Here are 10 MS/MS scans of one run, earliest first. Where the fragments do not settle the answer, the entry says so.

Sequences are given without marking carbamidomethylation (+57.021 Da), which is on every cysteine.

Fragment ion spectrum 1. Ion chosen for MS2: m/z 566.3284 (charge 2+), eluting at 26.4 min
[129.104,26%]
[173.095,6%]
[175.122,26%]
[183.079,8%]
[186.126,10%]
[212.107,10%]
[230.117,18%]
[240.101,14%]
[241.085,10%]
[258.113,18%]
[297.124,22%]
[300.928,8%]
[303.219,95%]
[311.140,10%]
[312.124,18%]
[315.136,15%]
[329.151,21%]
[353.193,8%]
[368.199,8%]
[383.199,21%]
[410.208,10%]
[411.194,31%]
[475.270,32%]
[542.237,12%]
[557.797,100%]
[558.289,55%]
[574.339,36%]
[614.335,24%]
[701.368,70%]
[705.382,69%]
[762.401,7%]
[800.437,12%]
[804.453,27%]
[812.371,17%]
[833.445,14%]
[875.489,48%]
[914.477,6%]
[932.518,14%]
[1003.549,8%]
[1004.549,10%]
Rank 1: no confident match

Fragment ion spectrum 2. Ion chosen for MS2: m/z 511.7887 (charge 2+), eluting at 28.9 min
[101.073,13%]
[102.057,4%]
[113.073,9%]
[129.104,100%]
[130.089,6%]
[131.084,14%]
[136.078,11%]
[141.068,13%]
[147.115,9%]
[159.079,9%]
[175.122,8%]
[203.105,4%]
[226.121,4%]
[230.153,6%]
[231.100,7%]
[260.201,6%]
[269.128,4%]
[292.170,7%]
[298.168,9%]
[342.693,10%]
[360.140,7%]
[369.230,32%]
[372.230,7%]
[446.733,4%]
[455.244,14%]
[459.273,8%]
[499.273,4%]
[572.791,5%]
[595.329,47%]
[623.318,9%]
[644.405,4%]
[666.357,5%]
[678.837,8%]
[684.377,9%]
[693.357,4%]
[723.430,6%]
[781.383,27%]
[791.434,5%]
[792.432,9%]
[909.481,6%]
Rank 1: IKDYNELK
Match confidence: near certain
Chemical formula: C46H75N11O15
Theoretical neutral mass: 1021.5444 Da
Explained intensity: 41%
Fragment annotation: y1 (147.12), y2 (260.20), y5 (666.36), y6 (781.38), y7 (909.48), y7++ (455.24), y1-H2O (129.10), y1-NH3 (130.09), y7-NH3++ (446.73), imm. E (102.06), imm. Y (136.08)

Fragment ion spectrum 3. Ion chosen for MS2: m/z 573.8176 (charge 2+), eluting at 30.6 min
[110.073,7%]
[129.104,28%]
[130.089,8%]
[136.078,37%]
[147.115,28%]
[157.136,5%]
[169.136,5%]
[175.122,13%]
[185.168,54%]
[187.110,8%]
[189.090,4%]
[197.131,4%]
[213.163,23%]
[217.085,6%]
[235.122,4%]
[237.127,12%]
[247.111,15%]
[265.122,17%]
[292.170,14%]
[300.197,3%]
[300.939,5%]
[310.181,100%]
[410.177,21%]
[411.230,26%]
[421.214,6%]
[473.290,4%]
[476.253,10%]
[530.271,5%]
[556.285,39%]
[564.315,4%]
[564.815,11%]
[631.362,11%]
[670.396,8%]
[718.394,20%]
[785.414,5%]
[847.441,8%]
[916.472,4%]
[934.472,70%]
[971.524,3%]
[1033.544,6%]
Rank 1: IVSESGTGAGIR
Match confidence: near certain
Chemical formula: C47H83N15O18
Theoretical neutral mass: 1145.6041 Da
Explained intensity: 38%
Fragment annotation: y1 (175.12), y5 (473.29), y7 (631.36), y8 (718.39), y9 (847.44), y10 (934.47), y11 (1033.54), b2 (213.16), b3 (300.20), b4-H2O (411.23), a2 (185.17), prec-H2O++ (564.82)

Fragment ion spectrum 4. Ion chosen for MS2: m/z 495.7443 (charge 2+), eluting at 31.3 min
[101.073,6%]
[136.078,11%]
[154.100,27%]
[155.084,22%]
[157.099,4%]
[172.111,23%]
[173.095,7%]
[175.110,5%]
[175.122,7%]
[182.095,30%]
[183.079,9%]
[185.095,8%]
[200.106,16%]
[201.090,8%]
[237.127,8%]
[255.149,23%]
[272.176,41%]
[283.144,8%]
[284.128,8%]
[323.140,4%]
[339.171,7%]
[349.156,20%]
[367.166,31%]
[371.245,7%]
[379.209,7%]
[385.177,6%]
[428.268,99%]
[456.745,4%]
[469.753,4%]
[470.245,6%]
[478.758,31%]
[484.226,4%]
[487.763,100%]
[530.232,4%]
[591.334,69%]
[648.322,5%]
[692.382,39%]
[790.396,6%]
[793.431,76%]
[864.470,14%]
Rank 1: AEAAWSEAR
Match confidence: very likely
Chemical formula: C42H63N13O15
Theoretical neutral mass: 989.4567 Da
Explained intensity: 5%
Fragment annotation: y1 (175.12), y5 (648.32), y7 (790.40), b2 (201.09), b2-H2O (183.08), a2 (173.10)

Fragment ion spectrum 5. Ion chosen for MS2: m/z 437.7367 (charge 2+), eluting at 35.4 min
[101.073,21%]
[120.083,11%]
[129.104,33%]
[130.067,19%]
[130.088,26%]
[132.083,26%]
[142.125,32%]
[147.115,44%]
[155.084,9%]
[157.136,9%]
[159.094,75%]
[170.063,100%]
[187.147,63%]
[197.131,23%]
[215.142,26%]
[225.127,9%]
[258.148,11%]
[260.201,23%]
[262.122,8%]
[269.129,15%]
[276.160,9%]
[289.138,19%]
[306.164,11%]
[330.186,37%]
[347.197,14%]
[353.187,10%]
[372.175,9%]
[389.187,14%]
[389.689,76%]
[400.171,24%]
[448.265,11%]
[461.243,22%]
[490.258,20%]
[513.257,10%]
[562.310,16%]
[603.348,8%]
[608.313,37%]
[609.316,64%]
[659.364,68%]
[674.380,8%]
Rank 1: EAAIDDLK
Match confidence: very likely
Chemical formula: C37H63N9O15
Theoretical neutral mass: 873.4444 Da
Explained intensity: 11%
Fragment annotation: y1 (147.12), y2 (260.20), y4 (490.26), y6 (674.38), y1-NH3 (130.09)

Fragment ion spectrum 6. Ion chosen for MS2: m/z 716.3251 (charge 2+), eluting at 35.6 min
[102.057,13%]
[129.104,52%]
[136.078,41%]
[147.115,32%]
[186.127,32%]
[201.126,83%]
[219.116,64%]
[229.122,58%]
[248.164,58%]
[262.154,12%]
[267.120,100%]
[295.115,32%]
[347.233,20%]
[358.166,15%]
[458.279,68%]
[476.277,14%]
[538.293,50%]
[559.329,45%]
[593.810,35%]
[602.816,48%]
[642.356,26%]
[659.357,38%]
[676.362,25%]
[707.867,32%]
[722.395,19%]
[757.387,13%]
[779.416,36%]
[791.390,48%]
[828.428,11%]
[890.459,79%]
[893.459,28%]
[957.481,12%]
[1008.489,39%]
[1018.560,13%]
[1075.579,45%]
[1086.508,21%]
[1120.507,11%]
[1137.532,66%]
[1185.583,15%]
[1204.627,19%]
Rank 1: YMEDNGYTPVSR
Match confidence: near certain
Chemical formula: C61H90N16O22S
Theoretical neutral mass: 1430.6136 Da
Explained intensity: 35%
Fragment annotation: y2 (262.15), y4 (458.28), y5 (559.33), y6 (722.40), y7 (779.42), y8 (893.46), y9 (1008.49), y10 (1137.53), b2 (295.12), y10-NH3 (1120.51), a2 (267.12), imm. E (102.06), imm. Y (136.08)
Probable co-eluting peptide: DLEGKVDAEEVTK/2 at m/z 716.87, with y1 (147.12), b2 (229.12), y2 (248.16), y3 (347.23), b3 (358.17), y4 (476.28), b6 (642.36), y6 (676.36), b7 (757.39), y7 (791.39), y8 (890.46), y9 (1018.56), y10 (1075.58), b10 (1086.51), b11 (1185.58), y11 (1204.63)

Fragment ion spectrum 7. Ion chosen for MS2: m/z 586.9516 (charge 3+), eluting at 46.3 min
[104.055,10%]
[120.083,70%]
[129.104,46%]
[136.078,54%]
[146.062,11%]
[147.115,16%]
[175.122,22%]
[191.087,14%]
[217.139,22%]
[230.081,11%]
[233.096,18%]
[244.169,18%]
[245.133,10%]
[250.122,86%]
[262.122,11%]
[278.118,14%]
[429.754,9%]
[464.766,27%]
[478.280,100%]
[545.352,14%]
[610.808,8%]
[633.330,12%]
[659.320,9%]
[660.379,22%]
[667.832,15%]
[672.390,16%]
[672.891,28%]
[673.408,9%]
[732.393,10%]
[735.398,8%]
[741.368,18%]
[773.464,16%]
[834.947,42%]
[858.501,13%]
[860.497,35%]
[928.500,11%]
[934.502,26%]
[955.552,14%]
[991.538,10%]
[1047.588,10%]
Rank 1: NYFNDNMSLDEIKR
Match confidence: near certain
Chemical formula: C75H115N21O26S
Theoretical neutral mass: 1757.8043 Da
Explained intensity: 47%
Fragment annotation: y1 (175.12), y4 (545.35), y5 (660.38), y6 (773.46), y7 (860.50), y8 (991.54), y10++ (610.81), y11++ (667.83), y12++ (741.37), b2 (278.12), y11-NH3++ (659.32), a2 (250.12), int. ND (230.08), int. FN (262.12), imm. M (104.06), imm. F (120.08), imm. Y (136.08)

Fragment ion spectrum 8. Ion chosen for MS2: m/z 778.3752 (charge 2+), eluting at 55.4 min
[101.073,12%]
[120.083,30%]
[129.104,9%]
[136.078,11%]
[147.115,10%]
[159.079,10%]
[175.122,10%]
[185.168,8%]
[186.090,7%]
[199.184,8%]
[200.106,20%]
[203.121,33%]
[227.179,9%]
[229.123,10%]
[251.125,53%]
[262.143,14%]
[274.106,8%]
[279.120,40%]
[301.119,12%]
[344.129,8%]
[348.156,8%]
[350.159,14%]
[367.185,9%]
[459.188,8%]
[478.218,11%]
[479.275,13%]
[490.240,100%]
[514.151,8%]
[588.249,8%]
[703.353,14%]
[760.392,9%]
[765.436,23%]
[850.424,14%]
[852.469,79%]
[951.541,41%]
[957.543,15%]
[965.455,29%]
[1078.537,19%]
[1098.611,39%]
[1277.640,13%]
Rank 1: FMAQIDFGGVPMDK
Match confidence: very likely
Chemical formula: C70H106N16O20S2
Theoretical neutral mass: 1554.7211 Da
Explained intensity: 52%
Fragment annotation: y1 (147.12), y2 (262.14), y4 (490.24), y7 (703.35), y8 (850.42), y9 (965.46), y10 (1078.54), y12 (1277.64), b2 (279.12), b3 (350.16), b4 (478.22), y1-H2O (129.10), a2 (251.13), int. AQ (200.11), int. ID (229.12), imm. Q (101.07), imm. F (120.08)
Probable co-eluting peptide: SADGQFVSGGSILYR/2 at m/z 778.90, with b2 (159.08), y1 (175.12), b3 (274.11), b5 (459.19), y7 (765.44), y8 (852.47), y9 (951.54), y10 (1098.61)

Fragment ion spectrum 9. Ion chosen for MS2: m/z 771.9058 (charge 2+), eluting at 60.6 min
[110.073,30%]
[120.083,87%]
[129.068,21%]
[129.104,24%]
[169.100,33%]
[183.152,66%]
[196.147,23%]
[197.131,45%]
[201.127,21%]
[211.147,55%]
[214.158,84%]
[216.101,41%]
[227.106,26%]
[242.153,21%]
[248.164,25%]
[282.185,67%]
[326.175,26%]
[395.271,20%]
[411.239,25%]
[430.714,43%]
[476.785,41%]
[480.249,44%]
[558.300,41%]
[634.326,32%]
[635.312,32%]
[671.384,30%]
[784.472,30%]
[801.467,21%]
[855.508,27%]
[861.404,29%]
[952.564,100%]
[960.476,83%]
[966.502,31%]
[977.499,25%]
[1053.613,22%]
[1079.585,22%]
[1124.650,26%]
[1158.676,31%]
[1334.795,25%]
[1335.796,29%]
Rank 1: TNTFLNAFAESLSK
Match confidence: toss-up
Fragment annotation: y9 (966.50), y10 (1079.59), b2 (216.10), imm. F (120.08)

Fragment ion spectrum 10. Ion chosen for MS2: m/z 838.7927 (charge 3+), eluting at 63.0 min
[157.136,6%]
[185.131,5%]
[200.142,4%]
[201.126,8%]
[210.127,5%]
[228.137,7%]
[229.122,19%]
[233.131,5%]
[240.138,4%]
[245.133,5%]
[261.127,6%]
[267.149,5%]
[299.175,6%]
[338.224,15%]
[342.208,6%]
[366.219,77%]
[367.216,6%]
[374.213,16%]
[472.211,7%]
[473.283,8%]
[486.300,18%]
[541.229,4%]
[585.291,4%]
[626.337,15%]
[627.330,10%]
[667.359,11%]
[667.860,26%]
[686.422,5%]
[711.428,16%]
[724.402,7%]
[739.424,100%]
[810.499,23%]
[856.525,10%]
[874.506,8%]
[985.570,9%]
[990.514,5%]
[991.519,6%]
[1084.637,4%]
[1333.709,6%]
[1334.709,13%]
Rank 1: EKVATPGM(+15.99)TSIADLVEGLSIPIEK
Match confidence: toss-up
Fragment annotation: y4 (486.30), y6 (686.42), y8 (856.53), y9 (985.57), y10 (1084.64), b2-H2O (240.14)
Probable co-eluting peptide: DILPFVSYIHSLDR/2 at m/z 837.96, with b2 (229.12), b3 (342.21), y5 (627.33), y8 (990.51), y11 (1333.71)

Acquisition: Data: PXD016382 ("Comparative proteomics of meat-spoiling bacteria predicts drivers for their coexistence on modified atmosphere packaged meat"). Experimental condition: material: bacterial cells; medium: meat simulation medium; time: exponential growth phase. Enzyme: trypsin. Measured on Q Exactive HF-X (HCD).